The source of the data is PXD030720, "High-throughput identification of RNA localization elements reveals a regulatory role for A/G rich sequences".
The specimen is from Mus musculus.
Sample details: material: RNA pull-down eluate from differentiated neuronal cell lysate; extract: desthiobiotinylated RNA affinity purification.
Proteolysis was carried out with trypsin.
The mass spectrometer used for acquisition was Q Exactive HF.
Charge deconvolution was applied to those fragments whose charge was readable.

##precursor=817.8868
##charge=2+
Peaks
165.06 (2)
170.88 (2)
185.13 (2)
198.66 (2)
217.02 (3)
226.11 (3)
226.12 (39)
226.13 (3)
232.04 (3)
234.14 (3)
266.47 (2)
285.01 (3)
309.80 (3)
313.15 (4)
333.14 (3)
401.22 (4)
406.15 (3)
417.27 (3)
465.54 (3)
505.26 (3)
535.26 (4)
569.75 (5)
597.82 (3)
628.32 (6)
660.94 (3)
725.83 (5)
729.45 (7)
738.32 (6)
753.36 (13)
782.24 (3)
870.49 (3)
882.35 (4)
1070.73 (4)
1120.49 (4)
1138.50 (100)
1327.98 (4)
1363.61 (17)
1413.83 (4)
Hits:
* LASPQPSYAADANDSK (confidence 90%)
Modified residues: none; Monoisotopic mass: 1633.7584 Da; Intensity explained: 62%; Bonds covered: 4 of 15; Protein: Transcription factor Gibbin (Ahdc1, Q6PAL7); Location: 591-606; Organism: Mus musculus; Precursor neutral mass: 1633.759 Da
Interpreted peaks: y11 (1138.50); int(PQ) (226.12); y13 (1363.61); y11++ (569.75); y14++ (725.83); int(SPQ) (313.15); y11-H2O (1120.49); y2 (234.14); b2 (185.13)